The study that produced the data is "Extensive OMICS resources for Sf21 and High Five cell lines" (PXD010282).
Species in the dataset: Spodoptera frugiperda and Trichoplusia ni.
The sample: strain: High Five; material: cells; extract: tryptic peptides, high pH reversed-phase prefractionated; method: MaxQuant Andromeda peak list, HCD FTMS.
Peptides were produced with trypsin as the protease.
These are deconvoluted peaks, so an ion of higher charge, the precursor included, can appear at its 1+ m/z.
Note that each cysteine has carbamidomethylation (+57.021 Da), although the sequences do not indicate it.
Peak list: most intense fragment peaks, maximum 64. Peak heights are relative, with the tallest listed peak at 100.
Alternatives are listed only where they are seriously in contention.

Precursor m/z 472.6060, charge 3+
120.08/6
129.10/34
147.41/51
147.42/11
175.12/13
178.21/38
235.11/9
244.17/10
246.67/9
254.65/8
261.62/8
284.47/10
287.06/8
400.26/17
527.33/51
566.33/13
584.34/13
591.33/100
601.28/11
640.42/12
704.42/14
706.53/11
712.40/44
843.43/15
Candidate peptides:
1. KGLTPSQIGVM(+15.99)LR | 0.90
Mods: oxidation on M11; Molecular formula: C61H110N18O18S; Share of listed intensity explained: 54%; Bonds covered: 5 of 12; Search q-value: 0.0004; Protein: Small ribosomal subunit protein uS15 (RpS13, Q962R6); Protein positions: 43-55
Assignments:
120.08/6 = ?
129.10/34 = ?
147.41/51 = ?
147.42/11 = ?
175.12/13 = y(1)
178.21/38 = ?
235.11/9 = ?
244.17/10 = ?
246.67/9 = ?
254.65/8 = ?
261.62/8 = ?
284.47/10 = ?
287.06/8 = ?
400.26/17 = b(4)
527.33/51 = y(5)-64
566.33/13 = b(6)-18
584.34/13 = b(6)
591.33/100 = y(5)
601.28/11 = ?
640.42/12 = y(6)-64
704.42/14 = y(6)
706.53/11 = ?
712.40/44 = b(7)
843.43/15 = ?